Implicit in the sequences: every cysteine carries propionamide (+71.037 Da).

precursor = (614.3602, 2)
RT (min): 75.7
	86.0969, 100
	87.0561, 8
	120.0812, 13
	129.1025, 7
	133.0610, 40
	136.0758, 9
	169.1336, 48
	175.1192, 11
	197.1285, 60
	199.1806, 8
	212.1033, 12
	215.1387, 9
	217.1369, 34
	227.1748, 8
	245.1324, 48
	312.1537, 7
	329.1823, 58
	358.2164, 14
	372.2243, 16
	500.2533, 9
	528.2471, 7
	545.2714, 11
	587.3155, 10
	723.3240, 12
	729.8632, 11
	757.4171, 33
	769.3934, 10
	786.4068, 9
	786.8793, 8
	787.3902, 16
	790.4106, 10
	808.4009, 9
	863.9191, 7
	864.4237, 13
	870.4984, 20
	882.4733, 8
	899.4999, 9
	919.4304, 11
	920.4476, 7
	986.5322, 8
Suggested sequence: MLILGITNPAGK - 0.90
PTMs: none
Molecular formula: C55H98N14O15S
Monoisotopic mass: 1226.7057 Da
Backbone bonds with an ion: 5 of 11
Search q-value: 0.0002
Source protein: Phosphoenolpyruvate carboxykinase [GTP], mitochondrial (PCK2, F1MDS3)
Location: 283-294
Precursor neutral mass: 1226.706 Da
Order taken from the database: M1-L2, G5-I6, T7-N8, P9-K12
What each peak is: 86.0969: imm(L/I), 87.0561: imm(N), 129.1025: y1-H2O, 217.1369: a2, 245.1324: b2, 329.1823: int(ITN), 358.2164: b3, 372.2243: y4, 587.3155: y6, 757.4171: y8, 870.4984: y9

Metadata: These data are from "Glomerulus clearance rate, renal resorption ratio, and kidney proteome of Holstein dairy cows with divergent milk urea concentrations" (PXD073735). Species sampled: Bos taurus. Enzyme used for proteolysis: trypsin. The instrument in this experiment was Q Exactive HF.